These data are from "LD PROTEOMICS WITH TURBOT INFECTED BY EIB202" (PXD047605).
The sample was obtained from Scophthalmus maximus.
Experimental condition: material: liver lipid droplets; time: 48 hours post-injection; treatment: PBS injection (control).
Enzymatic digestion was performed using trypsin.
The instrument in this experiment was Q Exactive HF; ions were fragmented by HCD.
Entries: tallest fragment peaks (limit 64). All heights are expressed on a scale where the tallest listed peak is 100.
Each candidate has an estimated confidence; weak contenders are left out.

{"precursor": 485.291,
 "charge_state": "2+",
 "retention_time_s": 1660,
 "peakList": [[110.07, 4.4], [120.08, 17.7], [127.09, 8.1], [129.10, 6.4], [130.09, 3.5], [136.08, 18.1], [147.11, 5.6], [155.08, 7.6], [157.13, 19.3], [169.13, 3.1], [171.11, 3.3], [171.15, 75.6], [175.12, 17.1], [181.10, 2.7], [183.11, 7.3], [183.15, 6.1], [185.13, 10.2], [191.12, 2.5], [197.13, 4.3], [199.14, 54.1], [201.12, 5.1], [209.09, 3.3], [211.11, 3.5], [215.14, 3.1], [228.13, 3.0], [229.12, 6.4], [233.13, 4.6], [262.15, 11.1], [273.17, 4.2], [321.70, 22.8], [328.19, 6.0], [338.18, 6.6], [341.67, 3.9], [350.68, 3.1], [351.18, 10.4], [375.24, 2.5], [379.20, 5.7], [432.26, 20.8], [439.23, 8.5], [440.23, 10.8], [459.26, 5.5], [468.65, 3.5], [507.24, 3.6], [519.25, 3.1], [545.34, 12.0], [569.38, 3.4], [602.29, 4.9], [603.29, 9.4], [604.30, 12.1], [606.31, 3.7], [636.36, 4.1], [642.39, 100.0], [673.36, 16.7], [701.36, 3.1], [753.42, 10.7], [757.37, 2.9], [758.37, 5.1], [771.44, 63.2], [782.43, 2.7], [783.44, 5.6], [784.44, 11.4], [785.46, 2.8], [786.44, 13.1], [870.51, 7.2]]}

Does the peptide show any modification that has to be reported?
No modifications to list.

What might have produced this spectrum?
VVEPLGLSR
Posterior probability: 99%

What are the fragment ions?
171.11 [internal LG]; 171.15 [a2]; 175.12 [y1]; 183.11 [internal LS-H2O]; 199.14 [b2]; 201.12 [internal LS]; 211.11 [internal VE-H2O]; 229.12 [internal VE]; 262.15 [y2]; 273.17 [y5 2+]; 321.70 [y6 2+]; 328.19 [b3]; 375.24 [y3]; 545.34 [y5]; 642.39 [y6]; 753.42 [y7-H2O]; 771.44 [y7]; 870.51 [y8]

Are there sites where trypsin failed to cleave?
It has none.

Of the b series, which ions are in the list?
b2 and b3.